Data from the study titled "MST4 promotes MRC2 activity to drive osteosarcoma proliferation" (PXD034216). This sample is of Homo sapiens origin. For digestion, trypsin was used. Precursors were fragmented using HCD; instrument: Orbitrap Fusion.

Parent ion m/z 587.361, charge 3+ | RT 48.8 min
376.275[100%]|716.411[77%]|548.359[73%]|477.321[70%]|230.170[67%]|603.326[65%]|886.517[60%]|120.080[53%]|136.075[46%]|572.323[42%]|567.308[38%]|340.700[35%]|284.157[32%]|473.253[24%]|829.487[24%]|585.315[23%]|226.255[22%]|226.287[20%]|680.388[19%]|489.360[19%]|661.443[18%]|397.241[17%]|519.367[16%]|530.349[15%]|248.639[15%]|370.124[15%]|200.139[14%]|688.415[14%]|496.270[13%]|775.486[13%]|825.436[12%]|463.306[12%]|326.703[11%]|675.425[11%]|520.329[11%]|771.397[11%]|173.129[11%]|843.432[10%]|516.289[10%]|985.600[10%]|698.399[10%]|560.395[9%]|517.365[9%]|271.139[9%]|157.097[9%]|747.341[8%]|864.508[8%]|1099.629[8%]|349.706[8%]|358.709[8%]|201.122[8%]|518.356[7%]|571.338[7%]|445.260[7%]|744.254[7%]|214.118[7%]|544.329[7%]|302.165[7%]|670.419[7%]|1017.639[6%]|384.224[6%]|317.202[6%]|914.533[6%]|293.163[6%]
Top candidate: [TMT6plex]-SQASIIGVNLATK[TMT6plex] (confidence 0.99)
Formula: C72[13C]8H140N18[15N]2O23 | Calculated mass: 1759.0609 Da | Explained intensity: 52% | Bond coverage: 11 of 12 | From protein: Kinesin-like protein KIF20B (KIF20B, Q96Q89) | Organism: Homo sapiens
Assigned peaks:
376.275 → y1+
716.411 → b5+
548.359 → y3+
477.321 → y2+
230.170 → intact tag
603.326 → b4+
886.517 → b7+
829.487 → b6+
585.315 → b4-H2O+
661.443 → y4+
530.349 → y3-H2O+
688.415 → a5+
775.486 → y5+
173.129 → internal SI-CO
698.399 → b5-H2O+
271.139 → internal GVN
157.097 → internal GV
1099.629 → b9+
201.122 → internal SI
445.260 → b2+
214.118 → internal VN
384.224 → internal IGVN
317.202 → b1+